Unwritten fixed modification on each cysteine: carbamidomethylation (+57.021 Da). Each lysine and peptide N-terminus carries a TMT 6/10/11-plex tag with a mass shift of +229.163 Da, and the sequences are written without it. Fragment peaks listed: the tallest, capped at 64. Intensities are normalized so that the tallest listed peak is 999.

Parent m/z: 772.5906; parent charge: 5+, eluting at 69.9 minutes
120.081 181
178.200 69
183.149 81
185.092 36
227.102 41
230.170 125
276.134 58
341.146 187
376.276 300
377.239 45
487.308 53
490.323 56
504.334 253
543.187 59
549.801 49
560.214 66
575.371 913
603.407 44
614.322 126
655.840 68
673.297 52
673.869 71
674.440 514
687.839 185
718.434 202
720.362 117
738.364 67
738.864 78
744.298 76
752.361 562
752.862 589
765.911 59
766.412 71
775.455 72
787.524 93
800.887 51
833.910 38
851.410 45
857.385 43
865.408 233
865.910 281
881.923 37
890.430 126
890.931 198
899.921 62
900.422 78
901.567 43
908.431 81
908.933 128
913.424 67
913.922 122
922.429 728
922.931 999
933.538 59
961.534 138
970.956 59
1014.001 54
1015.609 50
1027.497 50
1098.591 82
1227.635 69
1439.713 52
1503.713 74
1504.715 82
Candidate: FILDGWHEM[Oxidation]EPENPLFQPSPSM[Oxidation]NNLVAQK (0.99)
Mods: oxidation on M9 and oxidation on M22; Formula: C168[13C]8H266N40[15N]2O51S2; Calculated monoisotopic mass: 3857.9163 Da; Share of listed intensity explained: 85%; Bonds covered: 24 of 28; Protein: Hydroxyacyl-coenzyme A dehydrogenase, mitochondrial (Hadh, Q61425); Protein positions: 272-300; Protein's organism: Mus musculus
Peak identities: immonium F = 120.081 | int PS = 185.092 | int EP = 227.102 | cleaved tag = 230.170 | int FQ = 276.134 | int PEN = 341.146 | y1 = 376.276 | b1 = 377.239 | y2-NH3 = 487.308 | b2 = 490.323 | y2 = 504.334 | int HEM[Oxidation]E = 543.187 | b7++ = 549.801 | int PSM[Oxidation]NN = 560.214 | y3 = 575.371 | b3 = 603.407 | b8++ = 614.322 | int PSM[Oxidation]NNL = 673.297 | y10++ = 673.869 | y4 = 674.440 | b9++ = 687.839 | b4 = 718.434 | b10++ = 752.361 | b10++ isotope = 752.862 | y12++ = 765.911 | y12++ isotope = 766.412 | b5 = 775.455 | y5 = 787.524 | b11++ = 800.887 | b12++ = 865.408 | b12++ isotope = 865.910 | y6 = 901.567 | b13-H2O++ = 913.424 | b13-NH3++ = 913.922 | b13++ = 922.429 | b13++ isotope = 922.931 | a6 = 933.538 | b6 = 961.534 | b14++ = 970.956 | y7 = 1015.609 | b15++ = 1027.497 | b7 = 1098.591 | b8 = 1227.635 | b10-CH4SO = 1439.713 | b10 = 1503.713 | b10 isotope = 1504.715

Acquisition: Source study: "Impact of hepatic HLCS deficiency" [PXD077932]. Sampled organism(s): Mus musculus. Recorded for this sample: run type: fraction series; material: liver; genotype: Hlcs floxed; time: 24 h fasted; tmt mix: eGFP-injected control and iCre-injected Hlcs liver knockout; fraction: 9. Protease for the digest: trypsin. These are HCD spectra acquired on Orbitrap Fusion Lumos.